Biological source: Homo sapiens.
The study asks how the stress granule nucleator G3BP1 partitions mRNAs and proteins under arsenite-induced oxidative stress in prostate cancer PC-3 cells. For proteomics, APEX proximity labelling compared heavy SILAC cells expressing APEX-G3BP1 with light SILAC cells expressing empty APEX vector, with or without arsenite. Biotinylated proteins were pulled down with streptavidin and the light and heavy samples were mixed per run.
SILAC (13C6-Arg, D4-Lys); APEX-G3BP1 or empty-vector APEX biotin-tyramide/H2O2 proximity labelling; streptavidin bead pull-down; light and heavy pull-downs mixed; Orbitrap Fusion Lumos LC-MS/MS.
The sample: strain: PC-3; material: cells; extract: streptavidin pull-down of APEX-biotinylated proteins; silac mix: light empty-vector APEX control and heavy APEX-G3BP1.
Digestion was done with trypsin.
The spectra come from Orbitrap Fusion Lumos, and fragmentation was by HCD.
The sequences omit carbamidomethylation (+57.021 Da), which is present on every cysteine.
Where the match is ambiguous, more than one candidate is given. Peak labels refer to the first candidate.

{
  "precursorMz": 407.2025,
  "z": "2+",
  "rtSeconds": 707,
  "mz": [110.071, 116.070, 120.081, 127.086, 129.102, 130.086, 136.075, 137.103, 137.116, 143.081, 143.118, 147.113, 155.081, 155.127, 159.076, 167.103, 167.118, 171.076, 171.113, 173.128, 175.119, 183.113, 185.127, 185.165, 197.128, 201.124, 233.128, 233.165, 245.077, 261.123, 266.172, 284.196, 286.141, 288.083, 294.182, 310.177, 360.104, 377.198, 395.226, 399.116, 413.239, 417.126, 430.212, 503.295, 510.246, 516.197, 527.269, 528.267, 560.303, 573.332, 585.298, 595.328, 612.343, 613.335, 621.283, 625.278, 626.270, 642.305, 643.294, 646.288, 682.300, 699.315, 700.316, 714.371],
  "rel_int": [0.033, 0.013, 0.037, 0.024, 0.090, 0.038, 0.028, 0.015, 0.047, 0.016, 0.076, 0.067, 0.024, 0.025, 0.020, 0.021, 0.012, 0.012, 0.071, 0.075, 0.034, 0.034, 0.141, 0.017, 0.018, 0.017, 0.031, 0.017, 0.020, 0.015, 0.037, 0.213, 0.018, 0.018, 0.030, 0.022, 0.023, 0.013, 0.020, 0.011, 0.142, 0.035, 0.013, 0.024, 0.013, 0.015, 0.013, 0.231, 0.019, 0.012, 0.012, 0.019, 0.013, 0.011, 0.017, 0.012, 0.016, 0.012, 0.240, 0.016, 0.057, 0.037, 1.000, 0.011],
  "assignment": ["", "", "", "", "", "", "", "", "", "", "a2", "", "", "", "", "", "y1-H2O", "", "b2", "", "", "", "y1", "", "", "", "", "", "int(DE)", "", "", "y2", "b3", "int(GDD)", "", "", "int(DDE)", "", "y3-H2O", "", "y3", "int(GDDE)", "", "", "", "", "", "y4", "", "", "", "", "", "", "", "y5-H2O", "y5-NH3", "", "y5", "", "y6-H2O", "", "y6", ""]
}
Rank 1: LGDDEVR[Label:13C(6)15N(4)] (very strong)
Elemental formula: C26[13C]6H54N6[15N]4O14; Mass error: +0.1 ppm; Cleavages seen: 6 of 6; Protein match: Caprin-1 (CAPRIN1, Q14444); Species: Homo sapiens; Precursor neutral mass: 812.390 Da